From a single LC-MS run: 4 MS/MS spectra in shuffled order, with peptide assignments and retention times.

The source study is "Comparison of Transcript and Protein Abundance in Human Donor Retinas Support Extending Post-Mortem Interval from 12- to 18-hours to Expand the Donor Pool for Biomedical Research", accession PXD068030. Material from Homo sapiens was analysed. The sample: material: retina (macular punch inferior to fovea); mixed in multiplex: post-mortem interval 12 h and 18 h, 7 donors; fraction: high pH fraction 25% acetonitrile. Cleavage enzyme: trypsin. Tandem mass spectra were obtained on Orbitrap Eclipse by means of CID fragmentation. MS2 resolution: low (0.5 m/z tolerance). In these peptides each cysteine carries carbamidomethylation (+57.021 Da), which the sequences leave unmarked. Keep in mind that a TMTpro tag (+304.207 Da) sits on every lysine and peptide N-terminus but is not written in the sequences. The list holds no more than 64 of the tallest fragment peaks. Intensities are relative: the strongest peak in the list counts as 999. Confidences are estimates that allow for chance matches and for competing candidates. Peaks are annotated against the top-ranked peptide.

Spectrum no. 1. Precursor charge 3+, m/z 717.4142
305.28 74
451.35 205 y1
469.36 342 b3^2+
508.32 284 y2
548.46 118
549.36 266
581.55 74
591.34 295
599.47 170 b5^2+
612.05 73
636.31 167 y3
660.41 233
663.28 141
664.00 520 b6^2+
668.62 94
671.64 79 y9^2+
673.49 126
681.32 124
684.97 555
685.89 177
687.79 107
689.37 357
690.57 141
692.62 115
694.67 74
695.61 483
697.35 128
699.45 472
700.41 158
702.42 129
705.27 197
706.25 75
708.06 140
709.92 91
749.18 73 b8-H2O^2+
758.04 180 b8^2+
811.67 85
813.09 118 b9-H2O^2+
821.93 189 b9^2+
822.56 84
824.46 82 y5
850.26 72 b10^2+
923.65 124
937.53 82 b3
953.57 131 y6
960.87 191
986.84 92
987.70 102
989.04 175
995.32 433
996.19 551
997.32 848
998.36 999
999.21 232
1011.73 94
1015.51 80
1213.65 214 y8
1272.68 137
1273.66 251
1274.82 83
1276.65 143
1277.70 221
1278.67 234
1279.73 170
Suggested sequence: KAEPYETSQGK
Confidence in the match: very strong
Retention time: 33.8 min

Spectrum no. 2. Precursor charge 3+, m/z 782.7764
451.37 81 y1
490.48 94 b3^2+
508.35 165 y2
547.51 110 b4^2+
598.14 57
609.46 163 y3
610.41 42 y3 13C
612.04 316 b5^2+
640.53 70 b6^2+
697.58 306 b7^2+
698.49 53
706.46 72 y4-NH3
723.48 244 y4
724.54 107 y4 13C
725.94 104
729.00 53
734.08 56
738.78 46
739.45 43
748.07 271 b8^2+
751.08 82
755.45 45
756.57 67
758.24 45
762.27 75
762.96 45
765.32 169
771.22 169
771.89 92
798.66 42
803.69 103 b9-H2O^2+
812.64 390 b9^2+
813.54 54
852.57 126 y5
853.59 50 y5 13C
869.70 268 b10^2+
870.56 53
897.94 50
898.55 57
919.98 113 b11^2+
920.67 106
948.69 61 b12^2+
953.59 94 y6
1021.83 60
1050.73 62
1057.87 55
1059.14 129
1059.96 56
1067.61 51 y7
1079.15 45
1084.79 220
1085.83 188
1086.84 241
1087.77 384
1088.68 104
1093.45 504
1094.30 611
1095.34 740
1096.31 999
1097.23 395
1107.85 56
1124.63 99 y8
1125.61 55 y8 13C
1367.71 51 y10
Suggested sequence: KLENEGNTENTGK
Confidence in the match: very strong
Retention time: 33.2 min

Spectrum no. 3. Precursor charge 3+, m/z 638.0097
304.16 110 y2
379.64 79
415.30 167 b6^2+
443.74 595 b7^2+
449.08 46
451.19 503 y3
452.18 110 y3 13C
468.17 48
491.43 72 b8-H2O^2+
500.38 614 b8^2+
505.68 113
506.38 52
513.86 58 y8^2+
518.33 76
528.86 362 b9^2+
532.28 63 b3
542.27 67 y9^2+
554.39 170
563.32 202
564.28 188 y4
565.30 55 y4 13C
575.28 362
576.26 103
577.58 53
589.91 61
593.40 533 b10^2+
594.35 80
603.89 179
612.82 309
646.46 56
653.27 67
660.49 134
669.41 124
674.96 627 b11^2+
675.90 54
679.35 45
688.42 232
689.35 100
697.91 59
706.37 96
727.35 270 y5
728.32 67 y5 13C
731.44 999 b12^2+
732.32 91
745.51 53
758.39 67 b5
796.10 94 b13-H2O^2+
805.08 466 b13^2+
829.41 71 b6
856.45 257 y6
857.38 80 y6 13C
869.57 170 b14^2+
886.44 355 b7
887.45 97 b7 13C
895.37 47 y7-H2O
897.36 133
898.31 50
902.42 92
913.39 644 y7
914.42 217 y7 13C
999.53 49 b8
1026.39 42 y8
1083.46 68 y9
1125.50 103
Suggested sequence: LGGPEAGLGEYLFER
Confidence in the match: very strong
Retention time: 83.1 min

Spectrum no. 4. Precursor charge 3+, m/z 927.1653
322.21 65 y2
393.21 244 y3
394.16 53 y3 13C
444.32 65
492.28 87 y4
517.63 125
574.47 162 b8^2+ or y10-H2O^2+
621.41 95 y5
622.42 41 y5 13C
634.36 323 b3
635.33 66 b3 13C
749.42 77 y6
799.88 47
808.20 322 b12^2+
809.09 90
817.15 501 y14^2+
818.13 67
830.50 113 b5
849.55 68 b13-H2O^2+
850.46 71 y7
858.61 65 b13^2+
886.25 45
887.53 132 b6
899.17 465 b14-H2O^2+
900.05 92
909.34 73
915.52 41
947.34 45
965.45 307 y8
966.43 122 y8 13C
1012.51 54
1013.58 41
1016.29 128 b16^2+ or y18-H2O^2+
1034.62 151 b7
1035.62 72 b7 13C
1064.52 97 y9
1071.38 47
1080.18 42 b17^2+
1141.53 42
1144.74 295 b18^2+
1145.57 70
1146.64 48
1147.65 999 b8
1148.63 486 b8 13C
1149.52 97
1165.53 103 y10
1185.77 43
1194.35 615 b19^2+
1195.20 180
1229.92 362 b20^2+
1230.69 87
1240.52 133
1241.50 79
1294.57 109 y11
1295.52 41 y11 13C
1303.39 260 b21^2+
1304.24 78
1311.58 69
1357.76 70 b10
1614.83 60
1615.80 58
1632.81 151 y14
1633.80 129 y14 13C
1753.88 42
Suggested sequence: DTLPVGFIPIQETVDTQEVAFR
Confidence in the match: very strong
Retention time: 95.1 min